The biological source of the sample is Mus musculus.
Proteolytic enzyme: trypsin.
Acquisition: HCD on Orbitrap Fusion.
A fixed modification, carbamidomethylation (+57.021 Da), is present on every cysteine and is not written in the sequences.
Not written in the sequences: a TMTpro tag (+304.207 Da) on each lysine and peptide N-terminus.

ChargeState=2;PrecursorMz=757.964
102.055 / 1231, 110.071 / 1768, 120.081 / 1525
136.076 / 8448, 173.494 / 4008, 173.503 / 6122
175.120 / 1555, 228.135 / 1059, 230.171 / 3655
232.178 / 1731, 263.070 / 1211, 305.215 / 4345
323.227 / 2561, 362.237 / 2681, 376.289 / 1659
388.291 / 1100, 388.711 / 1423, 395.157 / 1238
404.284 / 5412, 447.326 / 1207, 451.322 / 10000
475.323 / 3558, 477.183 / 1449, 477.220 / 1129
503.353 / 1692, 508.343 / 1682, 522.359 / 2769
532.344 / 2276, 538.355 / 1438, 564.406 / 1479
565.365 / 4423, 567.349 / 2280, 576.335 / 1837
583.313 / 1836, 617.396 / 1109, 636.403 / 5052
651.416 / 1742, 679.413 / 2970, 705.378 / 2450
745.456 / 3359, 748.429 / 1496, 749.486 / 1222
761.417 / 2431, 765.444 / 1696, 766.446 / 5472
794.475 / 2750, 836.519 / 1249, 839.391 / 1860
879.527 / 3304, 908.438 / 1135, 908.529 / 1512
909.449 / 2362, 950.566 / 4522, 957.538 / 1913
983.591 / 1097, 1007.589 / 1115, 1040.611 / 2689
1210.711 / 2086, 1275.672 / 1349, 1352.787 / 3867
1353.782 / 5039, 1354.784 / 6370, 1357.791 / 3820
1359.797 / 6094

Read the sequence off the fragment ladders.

In neutral form, the 2+ precursor at m/z 757.964 has a mass of 1513.913 Da.

The y series goes from the C-terminus, and its starting value is water plus a proton (19.018):
y1 451.322: +432.304 = K(+304.21)
y2 508.343: +57.021 = G
y3 565.365: +57.022 = G
y4 636.403: +71.038 = A
y5 749.486: +113.083 = L/I
y6 836.519: +87.033 = S
y7 983.591: +147.072 = F
y8 1040.611: +57.020 = G
MH+ minus the last y ion: 474.31 = a gap that could be A + V, or G + L/I, after taking off the terminal +304.21

b series read N-terminus first; origin at a proton (1.007):
b1 362.237: +361.230 = G with the terminal +304.21
b2 475.323: +113.086 = L/I
b3 532.344: +57.021 = G
b4 679.413: +147.069 = F
b5 766.446: +87.033 = S
b6 879.527: +113.081 = L/I
b7 950.566: +71.039 = A
b8 1007.589: +57.023 = G
The gap from the last b ion to the whole peptide (MH+, less water) is 489.32, which corresponds to a gap that could be G + K(+304.21)

matched_peptide = GLGFSIAGGK; calculated_mass = 1513.911 Da. The mass differences alone cannot distinguish L from I.

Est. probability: 99%
Fragment matches: 451.32 -> y1 | 508.34 -> y2 | 565.37 -> y3 | 636.40 -> y4 | 749.49 -> y5 | 836.52 -> y6 | 983.59 -> y7 | 1040.61 -> y8 | 362.24 -> b1 | 475.32 -> b2 | 532.34 -> b3 | 679.41 -> b4 | 766.45 -> b5 | 879.53 -> b6 | 950.57 -> b7 | 1007.59 -> b8 | 748.43 -> b5-H2O | 447.33 -> a2 | 651.42 -> a4 | 120.08 -> immonium F | 305.22 -> whole tag